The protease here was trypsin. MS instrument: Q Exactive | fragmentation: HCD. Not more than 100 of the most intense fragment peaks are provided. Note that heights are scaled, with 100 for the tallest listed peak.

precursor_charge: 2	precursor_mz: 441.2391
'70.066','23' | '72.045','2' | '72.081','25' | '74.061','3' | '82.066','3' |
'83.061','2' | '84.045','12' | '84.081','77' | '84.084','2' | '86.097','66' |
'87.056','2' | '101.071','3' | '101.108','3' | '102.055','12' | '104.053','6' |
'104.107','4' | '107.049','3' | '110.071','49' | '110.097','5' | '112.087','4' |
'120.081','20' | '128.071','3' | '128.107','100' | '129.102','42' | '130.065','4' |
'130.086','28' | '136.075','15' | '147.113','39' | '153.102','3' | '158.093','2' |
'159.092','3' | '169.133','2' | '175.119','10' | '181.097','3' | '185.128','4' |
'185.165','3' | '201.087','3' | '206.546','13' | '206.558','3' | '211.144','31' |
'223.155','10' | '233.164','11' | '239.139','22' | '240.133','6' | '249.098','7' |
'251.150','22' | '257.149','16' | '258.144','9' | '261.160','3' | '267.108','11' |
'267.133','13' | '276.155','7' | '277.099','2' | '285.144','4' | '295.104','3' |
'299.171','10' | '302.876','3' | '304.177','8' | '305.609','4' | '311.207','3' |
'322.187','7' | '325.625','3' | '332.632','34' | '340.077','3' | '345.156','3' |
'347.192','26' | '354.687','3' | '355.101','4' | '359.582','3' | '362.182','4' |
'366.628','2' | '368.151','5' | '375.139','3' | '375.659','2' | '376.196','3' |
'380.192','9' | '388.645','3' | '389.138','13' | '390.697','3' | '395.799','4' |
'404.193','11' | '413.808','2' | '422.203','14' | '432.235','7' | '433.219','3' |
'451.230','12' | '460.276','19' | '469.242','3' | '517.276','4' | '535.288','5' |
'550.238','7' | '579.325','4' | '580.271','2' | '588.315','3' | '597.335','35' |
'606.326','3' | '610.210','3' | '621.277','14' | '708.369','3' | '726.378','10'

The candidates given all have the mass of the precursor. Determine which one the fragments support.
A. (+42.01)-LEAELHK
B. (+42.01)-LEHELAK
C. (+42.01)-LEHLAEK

Final answer: C, (+42.01)-LEHLAEK. Matched b and y ion counts: 5 for A, 7 for B and 11 for C.

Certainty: fairly confident, 85%
Peak labels: 84.045 imm. E-H2O; 84.081 imm. K-NH3; 86.097 imm. L/I; 101.108 imm. K; 102.055 imm. E; 110.071 imm. H; 128.107 a1; 129.102 y1-H2O; 130.086 y1-NH3; 147.113 y1; 185.128 internal LA; 201.087 internal AE; 223.155 internal HL-CO; 249.098 internal EH-H2O; 251.150 internal HL; 257.149 a2; 258.144 y2-H2O; 267.108 internal EH; 267.133 b2-H2O; 276.155 y2; 285.144 b2; 299.171 y5²⁺; 322.187 internal HLA; 347.192 y3; 354.687 y6-H2O²⁺; 362.182 internal EHL-H2O; 380.192 internal EHL; 404.193 b3-H2O; 422.203 b3; 432.235 parent-H2O²⁺; 451.230 internal EHLA; 460.276 y4; 517.276 b4-H2O; 535.288 b4; 579.325 y5-H2O; 588.315 b5-H2O; 597.335 y5; 606.326 b5; 708.369 y6-H2O; 726.378 y6